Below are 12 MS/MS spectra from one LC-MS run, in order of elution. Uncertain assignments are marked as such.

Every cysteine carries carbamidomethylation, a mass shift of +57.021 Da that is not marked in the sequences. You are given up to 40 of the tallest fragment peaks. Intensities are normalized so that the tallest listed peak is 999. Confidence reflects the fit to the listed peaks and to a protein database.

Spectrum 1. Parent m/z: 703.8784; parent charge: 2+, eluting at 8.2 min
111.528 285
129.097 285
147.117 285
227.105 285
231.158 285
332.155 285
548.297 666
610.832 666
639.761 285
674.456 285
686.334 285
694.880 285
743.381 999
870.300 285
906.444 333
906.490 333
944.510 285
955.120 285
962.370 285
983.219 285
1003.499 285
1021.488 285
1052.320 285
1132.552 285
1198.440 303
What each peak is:
ion	m/z
b7	743.38
y10^2	610.83
b8	906.44
precursor-H2O^2	694.88
b9	1003.50
b10	1132.55
Assignment: SVAKELDYPEKK
Probability correct: 45%

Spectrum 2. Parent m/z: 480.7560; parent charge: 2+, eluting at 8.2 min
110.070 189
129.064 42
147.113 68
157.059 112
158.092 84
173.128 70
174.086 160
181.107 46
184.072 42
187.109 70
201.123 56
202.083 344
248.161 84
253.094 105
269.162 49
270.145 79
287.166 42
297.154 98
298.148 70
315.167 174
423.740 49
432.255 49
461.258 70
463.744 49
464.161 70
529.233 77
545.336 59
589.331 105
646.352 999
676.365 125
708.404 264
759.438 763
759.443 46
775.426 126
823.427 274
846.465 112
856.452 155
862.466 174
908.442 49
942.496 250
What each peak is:
ion	m/z
y6	646.35
y7	759.44
b2	202.08
b3	315.17
a2	174.09
y8	846.47
y5	589.33
b3-H2O	297.15
y2	248.16
int. SL-CO	173.13
y1	147.11
int. SL	201.12
y8^2	423.74
b2-H2O	184.07
Assignment: NSLGNNLTK
Probability correct: 75%

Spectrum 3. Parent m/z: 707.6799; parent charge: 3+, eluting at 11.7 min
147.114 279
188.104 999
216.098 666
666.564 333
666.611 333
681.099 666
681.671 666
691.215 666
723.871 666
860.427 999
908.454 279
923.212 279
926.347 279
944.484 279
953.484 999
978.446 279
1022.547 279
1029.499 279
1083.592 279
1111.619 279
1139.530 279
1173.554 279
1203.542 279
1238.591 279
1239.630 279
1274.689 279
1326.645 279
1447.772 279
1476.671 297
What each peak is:
ion	m/z
a2	188.10
y15^2	860.43
y16^2	953.48
b2	216.10
y13^2	723.87
y1	147.11
y11	1274.69
Assignment: NTWSWGDDESKKEKPSVK
Probability correct: 90%
Backbone bonds with an ion: 5 of 17

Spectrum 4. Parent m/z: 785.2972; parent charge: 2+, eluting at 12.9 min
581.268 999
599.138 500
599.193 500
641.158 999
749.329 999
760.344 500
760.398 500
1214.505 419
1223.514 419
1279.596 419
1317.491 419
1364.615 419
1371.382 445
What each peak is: none made
Assignment: no confident match

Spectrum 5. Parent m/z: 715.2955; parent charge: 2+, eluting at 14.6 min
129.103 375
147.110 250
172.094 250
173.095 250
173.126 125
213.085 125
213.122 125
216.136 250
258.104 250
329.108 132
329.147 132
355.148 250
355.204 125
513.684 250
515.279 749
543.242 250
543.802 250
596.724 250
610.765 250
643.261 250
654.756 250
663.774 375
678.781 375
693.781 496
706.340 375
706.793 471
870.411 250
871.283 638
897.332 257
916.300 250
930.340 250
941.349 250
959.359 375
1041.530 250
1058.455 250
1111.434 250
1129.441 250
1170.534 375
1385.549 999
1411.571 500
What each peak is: none made
Assignment: unassigned

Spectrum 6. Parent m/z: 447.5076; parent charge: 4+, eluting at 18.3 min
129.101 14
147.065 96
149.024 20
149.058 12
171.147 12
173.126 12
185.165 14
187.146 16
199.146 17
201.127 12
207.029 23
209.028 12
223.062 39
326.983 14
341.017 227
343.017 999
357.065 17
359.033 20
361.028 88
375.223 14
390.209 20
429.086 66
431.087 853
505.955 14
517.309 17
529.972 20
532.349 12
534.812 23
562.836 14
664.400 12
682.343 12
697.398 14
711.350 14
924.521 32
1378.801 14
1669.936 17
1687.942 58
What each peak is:
ion	m/z
y15	1687.94
y15-H2O	1669.94
y13^3	505.96
y12	1378.80
y5	532.35
a2	173.13
b2	201.13
Assignment: VTAHFITELDKGLSKK
Probability correct: 75%

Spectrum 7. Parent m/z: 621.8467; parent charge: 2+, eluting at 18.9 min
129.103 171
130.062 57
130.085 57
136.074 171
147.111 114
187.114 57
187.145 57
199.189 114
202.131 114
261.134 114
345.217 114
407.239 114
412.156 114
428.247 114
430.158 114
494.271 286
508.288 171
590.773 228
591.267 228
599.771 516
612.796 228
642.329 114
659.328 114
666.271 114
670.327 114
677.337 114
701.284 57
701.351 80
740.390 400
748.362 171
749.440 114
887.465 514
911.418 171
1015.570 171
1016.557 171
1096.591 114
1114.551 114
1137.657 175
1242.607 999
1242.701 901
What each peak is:
ion	m/z
precursor	1242.70
y7	887.47
y6	740.39
y4	494.27
y1-H2O	129.10
imm(Y)	136.07
y8^2	508.29
y8	1015.57
y1	147.11
y3	407.24
b6	749.44
b9	1096.59
y1-NH3	130.09
Assignment: LNKFVFSPYK
Probability correct: 85%
Backbone bonds with an ion: 6 of 9

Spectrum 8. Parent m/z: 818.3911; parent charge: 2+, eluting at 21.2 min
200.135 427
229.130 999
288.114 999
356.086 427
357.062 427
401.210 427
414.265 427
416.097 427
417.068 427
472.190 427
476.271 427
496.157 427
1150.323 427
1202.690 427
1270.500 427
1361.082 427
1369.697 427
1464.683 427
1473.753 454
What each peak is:
ion	m/z
b3	288.11
b4	401.21
y4	414.27
Assignment: TADLDEEYDGLPAVK
Probability correct: 50%

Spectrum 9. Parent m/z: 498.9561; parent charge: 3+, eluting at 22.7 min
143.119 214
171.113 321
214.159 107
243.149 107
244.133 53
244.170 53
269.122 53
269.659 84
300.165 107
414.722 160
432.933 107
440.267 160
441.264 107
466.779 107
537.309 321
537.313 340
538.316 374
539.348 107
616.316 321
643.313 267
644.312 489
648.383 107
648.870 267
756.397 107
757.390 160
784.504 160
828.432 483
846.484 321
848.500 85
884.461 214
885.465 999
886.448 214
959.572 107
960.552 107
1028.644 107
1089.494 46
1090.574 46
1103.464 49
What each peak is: none made
Assignment: TKPMRNRQPPIR picked at isotope +1
Probability correct: 30%

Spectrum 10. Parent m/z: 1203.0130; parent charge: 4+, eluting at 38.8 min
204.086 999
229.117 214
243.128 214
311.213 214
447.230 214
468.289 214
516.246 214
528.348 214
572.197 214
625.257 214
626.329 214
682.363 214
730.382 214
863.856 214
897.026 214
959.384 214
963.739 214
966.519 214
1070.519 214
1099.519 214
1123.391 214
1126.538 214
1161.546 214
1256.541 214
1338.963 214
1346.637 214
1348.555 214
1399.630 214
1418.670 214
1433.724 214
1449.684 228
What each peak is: none made
Assignment: not identified

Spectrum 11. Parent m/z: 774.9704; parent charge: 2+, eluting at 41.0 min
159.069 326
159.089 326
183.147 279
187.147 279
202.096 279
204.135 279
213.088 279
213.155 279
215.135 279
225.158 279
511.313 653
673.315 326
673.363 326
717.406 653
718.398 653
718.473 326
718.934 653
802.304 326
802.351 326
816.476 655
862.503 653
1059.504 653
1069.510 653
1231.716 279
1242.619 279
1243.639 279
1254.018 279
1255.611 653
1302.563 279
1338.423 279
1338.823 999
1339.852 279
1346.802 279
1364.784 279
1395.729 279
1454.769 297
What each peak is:
ion	m/z
y12	1338.82
y7	816.48
b8	862.50
a2	183.15
Assignment: IPPAQLIELISNLK
Probability correct: 30%

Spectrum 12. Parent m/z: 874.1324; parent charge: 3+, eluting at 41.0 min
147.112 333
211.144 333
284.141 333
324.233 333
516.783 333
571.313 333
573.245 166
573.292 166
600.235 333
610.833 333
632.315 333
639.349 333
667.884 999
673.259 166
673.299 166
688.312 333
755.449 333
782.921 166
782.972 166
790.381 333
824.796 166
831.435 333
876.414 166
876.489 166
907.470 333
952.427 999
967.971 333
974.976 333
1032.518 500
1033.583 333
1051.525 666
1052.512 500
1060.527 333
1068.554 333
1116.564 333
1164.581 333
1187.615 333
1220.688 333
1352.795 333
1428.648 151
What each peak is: none made
Assignment: unknown

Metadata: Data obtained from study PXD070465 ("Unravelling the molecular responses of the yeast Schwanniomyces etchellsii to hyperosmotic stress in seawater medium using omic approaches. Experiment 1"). Enzymatic digestion was performed using trypsin. Instrument = TripleTOF 6600+.